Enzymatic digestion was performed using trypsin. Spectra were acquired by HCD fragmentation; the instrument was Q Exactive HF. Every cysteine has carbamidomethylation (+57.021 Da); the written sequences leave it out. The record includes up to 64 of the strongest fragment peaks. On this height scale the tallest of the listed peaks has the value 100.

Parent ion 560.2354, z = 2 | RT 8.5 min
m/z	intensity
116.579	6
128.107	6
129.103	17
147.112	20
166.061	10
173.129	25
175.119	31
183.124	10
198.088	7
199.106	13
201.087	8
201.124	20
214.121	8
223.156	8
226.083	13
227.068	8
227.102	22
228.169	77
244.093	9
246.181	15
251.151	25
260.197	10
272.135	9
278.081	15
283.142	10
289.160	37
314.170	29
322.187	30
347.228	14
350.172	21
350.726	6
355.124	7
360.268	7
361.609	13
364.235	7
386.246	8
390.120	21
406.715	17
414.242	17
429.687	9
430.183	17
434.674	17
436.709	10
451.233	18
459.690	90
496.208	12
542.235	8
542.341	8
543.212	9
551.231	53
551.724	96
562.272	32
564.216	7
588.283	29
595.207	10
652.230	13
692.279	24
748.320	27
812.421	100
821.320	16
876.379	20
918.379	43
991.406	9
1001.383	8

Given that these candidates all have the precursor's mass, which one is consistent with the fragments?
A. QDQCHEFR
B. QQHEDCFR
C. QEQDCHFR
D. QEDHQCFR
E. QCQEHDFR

A = QDQCHEFR.

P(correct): 0.99
Interpreted peaks: 175.119 = y1 | 226.083 = b2-H2O | 227.068 = b2-NH3 | 244.093 = b2 | 322.187 = y2 | 355.124 = b3-NH3 | 429.687 = y6-H2O++ | 430.183 = y6-NH3++ | 451.233 = y3 | 496.208 = y7++ | 551.231 = precursor-H2O++ | 551.724 = precursor-NH3++ | 748.320 = y5 | 876.379 = y6 | 991.406 = y7